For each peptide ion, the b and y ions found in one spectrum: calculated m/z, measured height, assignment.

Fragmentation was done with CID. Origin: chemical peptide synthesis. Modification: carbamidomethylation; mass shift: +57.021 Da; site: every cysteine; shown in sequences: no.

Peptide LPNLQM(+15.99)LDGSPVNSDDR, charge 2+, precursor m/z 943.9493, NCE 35
(290.146, 13) y2
(325.187, 9) b3
(405.173, 2) y3
(438.271, 5) b4
(492.205, 11) y4
(531.228, 1) y10++
(566.330, 9) b5
(606.248, 30) y5
(661.288, 1) y12++
(705.316, 3) y6
(713.365, 10) b6
(725.317, 2) y13++
(781.859, 2) y14++
(802.369, 100) y7
(826.449, 8) b7
(838.881, 3) y15++
(887.407, 38) y16++
(889.401, 14) y8
(946.422, 4) y9
(998.498, 3) b9
(1061.449, 39) y10
(1085.530, 10) b10
(1174.533, 27) y11
(1182.582, 1) b11
(1281.651, 7) b12
(1321.569, 18) y12
(1395.694, 3) b13
(1449.627, 11) y13
(1482.726, 1) b14
(1562.712, 4) y14
(1597.753, 9) b15
(1676.754, 4) y15
(1712.780, 3) b16

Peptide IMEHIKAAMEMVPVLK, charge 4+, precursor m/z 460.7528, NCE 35
(147.113, 1) y1
(180.136, 1) y3++
(228.663, 19) y4++
(245.132, 1) b2
(251.476, 1) b6+++
(256.120, 1) b4++
(260.197, 8) y2
(278.197, 3) y5++
(298.834, 1) b8+++
(342.514, 1) b9+++
(343.717, 3) y6++
(359.265, 2) y3
(374.174, 1) b3
(376.710, 4) b6++
(385.528, 12) b10+++
(408.238, 1) y7++
(412.228, 1) b7++
(429.208, 11) b11+++
(443.926, 1) y12+++
(456.318, 28) y4
(462.231, 1) b12+++
(489.612, 1) y13+++
(511.233, 1) b4
(513.267, 2) b9++
(527.605, 1) b14+++
(532.626, 2) y14+++
(555.386, 8) y5
(565.299, 1) b15+++
(576.307, 3) y15+++
(577.788, 24) b10++
(608.843, 1) y11++
(624.317, 1) b5
(643.309, 100) b11++
(665.385, 1) y12++
(686.427, 4) y6
(692.843, 20) b12++
(741.369, 1) b13++
(752.412, 1) b6
(790.904, 1) b14++
(815.470, 1) y7
(894.487, 1) b8
(1025.527, 1) b9
(1154.570, 1) b10

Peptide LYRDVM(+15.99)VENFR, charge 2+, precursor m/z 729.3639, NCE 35
(277.155, 6) b2
(322.187, 9) y2
(324.179, 1) b5++
(406.192, 3) y6++
(433.256, 29) b3
(436.230, 93) y3
(447.231, 3) b7++
(511.752, 4) b8++
(513.240, 6) y8++
(548.283, 100) b4
(565.273, 28) y4
(591.290, 11) y9++
(642.308, 18) b10++
(647.351, 30) b5
(664.341, 36) y5
(672.822, 16) y10++
(794.387, 20) b6
(811.377, 26) y6
(893.455, 20) b7
(910.445, 55) y7
(1022.498, 81) b8
(1025.472, 42) y8
(1136.541, 19) b9
(1181.573, 2) y9
(1283.609, 25) b10

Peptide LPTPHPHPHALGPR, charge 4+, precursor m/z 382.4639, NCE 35
(165.100, 1) y3++
(175.119, 1) y1
(211.144, 4) b2
(217.463, 1) y6+++
(221.642, 1) y4++
(257.161, 1) y5++
(272.172, 1) y2
(273.655, 1) b5++
(293.161, 1) b8+++
(295.500, 1) y8+++
(312.192, 1) b3
(322.182, 1) b6++
(325.690, 5) y6++
(327.851, 17) y9+++
(329.193, 6) y3
(338.847, 3) b9+++
(373.537, 21) y10+++
(374.217, 9) y7++
(390.711, 3) b7++
(400.221, 1) b11+++
(405.888, 10) y11+++
(409.245, 1) b4
(439.238, 1) b8++
(439.571, 21) y12+++
(442.277, 3) y4
(442.746, 12) y8++
(471.921, 100) y13+++
(491.272, 5) y9++
(507.767, 4) b9++
(513.314, 1) y5
(543.286, 2) b10++
(546.303, 2) b5
(559.802, 1) y10++
(608.328, 12) y11++
(628.338, 1) b12++
(643.356, 1) b6
(650.373, 1) y6
(676.865, 1) b13++
(707.379, 1) y13++
(747.426, 1) y7
(780.415, 1) b7
(884.485, 1) y8
(981.538, 1) y9
(1118.597, 1) y10

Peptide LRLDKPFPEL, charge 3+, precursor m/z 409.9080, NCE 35
(132.102, 4) y1
(135.600, 1) b2++
(192.142, 1) b3++
(249.655, 1) b4++
(261.145, 1) y2
(270.192, 1) b2
(313.703, 1) b5++
(358.197, 1) y3
(362.229, 1) b6++
(365.710, 1) y6++
(383.277, 1) b3
(435.763, 5) b7++
(479.766, 1) y8++
(484.290, 3) b8++
(498.303, 1) b4
(505.266, 1) y4
(548.811, 100) b9++
(602.318, 1) y5
(626.398, 1) b5
(723.451, 1) b6
(730.413, 1) y6
(870.520, 1) b7
(967.572, 1) b8

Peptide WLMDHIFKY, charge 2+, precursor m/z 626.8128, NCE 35
(182.081, 4) y1
(300.171, 35) b2
(310.176, 25) y2
(342.152, 1) b5++
(354.197, 2) y5++
(431.211, 5) b3
(457.245, 29) y3
(472.228, 2) b7++
(477.231, 9) y7++
(533.773, 10) y8++
(536.276, 70) b8++
(546.238, 12) b4
(570.329, 15) y4
(683.297, 11) b5
(707.388, 20) y5
(796.381, 40) b6
(822.414, 26) y6
(943.449, 90) b7
(953.455, 100) y7
(1066.539, 12) y8
(1071.544, 11) b8

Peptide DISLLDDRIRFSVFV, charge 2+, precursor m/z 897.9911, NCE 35
(265.155, 3) y2
(316.150, 3) b3
(429.234, 4) b4
(451.255, 1) y4
(512.309, 51) y8++
(521.282, 3) b9++
(542.318, 5) b5
(569.822, 55) y9++
(598.324, 1) y5
(599.333, 5) b10++
(627.336, 5) y10++
(657.345, 1) b6
(672.867, 1) b11++
(716.383, 6) b12++
(740.420, 3) y12++
(754.425, 7) y6
(765.917, 8) b13++
(772.372, 3) b7
(783.936, 9) y13++
(839.452, 62) b14++
(840.478, 100) y14++
(867.509, 9) y7
(928.473, 4) b8
(1023.610, 9) y8
(1041.557, 2) b9
(1138.637, 3) y9
(1197.659, 1) b10
(1253.664, 2) y10
(1344.727, 1) b11

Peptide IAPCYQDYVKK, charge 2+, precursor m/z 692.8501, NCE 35
(275.208, 1) y2
(282.181, 1) b3
(374.276, 1) y3
(442.212, 1) b4
(537.340, 3) y4
(552.263, 1) y8++
(600.790, 100) y9++
(605.275, 1) b5
(636.308, 6) y10++
(652.366, 1) y5
(733.334, 1) b6
(780.425, 1) y6
(848.361, 1) b7
(943.488, 2) y7
(1011.424, 1) b8
(1103.519, 1) y8
(1110.492, 1) b9
(1200.572, 5) y9
(1238.587, 1) b10
(1271.609, 1) y10

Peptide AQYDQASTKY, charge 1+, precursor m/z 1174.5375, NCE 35
(363.166, 4) b3
(411.224, 6) y3
(478.193, 49) b4
(498.256, 46) y4
(569.293, 44) y5
(606.252, 31) b5
(677.289, 100) b6
(697.352, 75) y6
(764.321, 38) b7
(812.378, 73) y7
(865.369, 74) b8
(975.442, 96) y8
(993.464, 53) b9
(1103.500, 8) y9

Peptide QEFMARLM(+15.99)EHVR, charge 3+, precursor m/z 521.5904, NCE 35
(175.119, 5) y1
(206.127, 2) y3++
(258.108, 10) b2
(274.187, 4) y2
(344.166, 3) y5++
(382.181, 2) b6++
(400.708, 7) y6++
(405.177, 5) b3
(411.246, 9) y3
(438.723, 2) b7++
(478.758, 51) y7++
(512.241, 56) b8++
(514.277, 100) y8++
(536.217, 2) b4
(540.289, 5) y4
(579.797, 54) y9++
(645.292, 3) b10++
(653.331, 95) y10++
(687.324, 6) y5
(694.826, 3) b11++
(717.853, 8) y11++
(763.356, 1) b6
(800.408, 5) y6
(876.440, 3) b7
(956.509, 1) y7

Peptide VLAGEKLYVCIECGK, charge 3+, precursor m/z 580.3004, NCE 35
(204.134, 1) y2
(213.160, 7) b2
(247.107, 1) y4++
(284.197, 1) b3
(303.649, 1) y5++
(341.218, 1) b4
(356.224, 1) b7++
(364.165, 1) y3
(383.665, 4) y6++
(433.199, 3) y7++
(437.755, 1) b8++
(470.261, 1) b5
(487.289, 2) b9++
(493.208, 4) y4
(514.731, 1) y8++
(567.305, 3) b10++
(571.273, 2) y9++
(598.356, 1) b6
(606.292, 4) y5
(623.847, 1) b11++
(635.320, 1) y10++
(688.368, 1) b12++
(699.841, 1) y11++
(711.440, 1) b7
(728.352, 12) y12++
(763.871, 100) y13++
(766.322, 7) y6
(768.383, 1) b13++
(796.894, 1) b14++
(820.413, 5) y14++
(865.391, 1) y7
(874.503, 3) b8
(973.572, 2) b9
(1028.454, 1) y8
(1133.602, 1) b10
(1141.538, 1) y9
(1246.686, 1) b11
(1375.729, 1) b12
(1398.676, 1) y11